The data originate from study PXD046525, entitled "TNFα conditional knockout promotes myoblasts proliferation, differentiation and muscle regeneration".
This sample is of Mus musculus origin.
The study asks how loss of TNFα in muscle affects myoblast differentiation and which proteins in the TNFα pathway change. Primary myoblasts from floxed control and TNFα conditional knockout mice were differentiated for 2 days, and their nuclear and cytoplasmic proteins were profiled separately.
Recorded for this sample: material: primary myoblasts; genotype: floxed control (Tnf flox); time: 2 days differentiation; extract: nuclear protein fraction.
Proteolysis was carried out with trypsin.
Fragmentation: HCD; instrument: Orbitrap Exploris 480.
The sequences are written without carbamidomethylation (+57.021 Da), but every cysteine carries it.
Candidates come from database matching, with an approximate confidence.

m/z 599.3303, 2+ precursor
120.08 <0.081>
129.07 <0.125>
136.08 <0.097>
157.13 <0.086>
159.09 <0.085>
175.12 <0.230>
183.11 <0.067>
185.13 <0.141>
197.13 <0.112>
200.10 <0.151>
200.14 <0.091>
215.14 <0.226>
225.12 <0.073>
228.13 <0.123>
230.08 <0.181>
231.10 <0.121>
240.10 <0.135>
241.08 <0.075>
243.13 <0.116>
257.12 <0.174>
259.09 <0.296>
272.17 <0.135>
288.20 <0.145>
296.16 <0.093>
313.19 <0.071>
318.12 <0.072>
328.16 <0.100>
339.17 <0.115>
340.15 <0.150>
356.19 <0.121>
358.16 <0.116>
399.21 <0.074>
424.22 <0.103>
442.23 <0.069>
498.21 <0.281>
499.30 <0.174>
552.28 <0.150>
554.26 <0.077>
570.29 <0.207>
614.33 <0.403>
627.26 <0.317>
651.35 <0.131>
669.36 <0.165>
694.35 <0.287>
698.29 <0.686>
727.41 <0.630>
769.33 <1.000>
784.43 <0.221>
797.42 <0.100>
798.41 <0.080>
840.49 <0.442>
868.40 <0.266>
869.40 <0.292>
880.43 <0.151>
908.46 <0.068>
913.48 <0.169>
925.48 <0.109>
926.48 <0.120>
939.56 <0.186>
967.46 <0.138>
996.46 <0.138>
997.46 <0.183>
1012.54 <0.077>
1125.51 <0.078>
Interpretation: EEVLLDNIPR
Chance of being right: 99%
Modifications: none | Monoisotopic mass: 1196.6401 Da | Error: +5.0 ppm | Matched intensity: 27% | Backbone bonds with an ion: 7 of 9 | Measured neutral mass: 1196.646 Da
Labelled peaks:
120.08 <0.081> (n/a)
129.07 <0.125> (n/a)
136.08 <0.097> (n/a)
157.13 <0.086> (n/a)
159.09 <0.085> (n/a)
175.12 <0.230> (y1)
183.11 <0.067> (n/a)
185.13 <0.141> (n/a)
197.13 <0.112> (n/a)
200.10 <0.151> (n/a)
200.14 <0.091> (n/a)
215.14 <0.226> (n/a)
225.12 <0.073> (n/a)
228.13 <0.123> (n/a)
230.08 <0.181> (n/a)
231.10 <0.121> (a2)
240.10 <0.135> (n/a)
241.08 <0.075> (b2-18)
243.13 <0.116> (n/a)
257.12 <0.174> (n/a)
259.09 <0.296> (b2)
272.17 <0.135> (y2)
288.20 <0.145> (n/a)
296.16 <0.093> (n/a)
313.19 <0.071> (n/a)
318.12 <0.072> (n/a)
328.16 <0.100> (n/a)
339.17 <0.115> (n/a)
340.15 <0.150> (b3-18)
356.19 <0.121> (n/a)
358.16 <0.116> (b3)
399.21 <0.074> (n/a)
424.22 <0.103> (n/a)
442.23 <0.069> (n/a)
498.21 <0.281> (n/a)
499.30 <0.174> (y4)
552.28 <0.150> (n/a)
554.26 <0.077> (n/a)
570.29 <0.207> (n/a)
614.33 <0.403> (y5)
627.26 <0.317> (n/a)
651.35 <0.131> (n/a)
669.36 <0.165> (n/a)
694.35 <0.287> (n/a)
698.29 <0.686> (n/a)
727.41 <0.630> (y6)
769.33 <1.000> (n/a)
784.43 <0.221> (n/a)
797.42 <0.100> (n/a)
798.41 <0.080> (n/a)
840.49 <0.442> (y7)
868.40 <0.266> (n/a)
869.40 <0.292> (n/a)
880.43 <0.151> (n/a)
908.46 <0.068> (n/a)
913.48 <0.169> (n/a)
925.48 <0.109> (n/a)
926.48 <0.120> (b8)
939.56 <0.186> (y8)
967.46 <0.138> (n/a)
996.46 <0.138> (n/a)
997.46 <0.183> (n/a)
1012.54 <0.077> (n/a)
1125.51 <0.078> (n/a)
Looks chimeric with: ELAQQVQQVAAEYCR (3+), giving b2 243.13, b4 442.23, y3 498.21, b5 570.29, y4 627.26, b6 669.36, y5 698.29, y6 769.33, b7 797.42, y7 868.40, b8 925.48, y8 996.46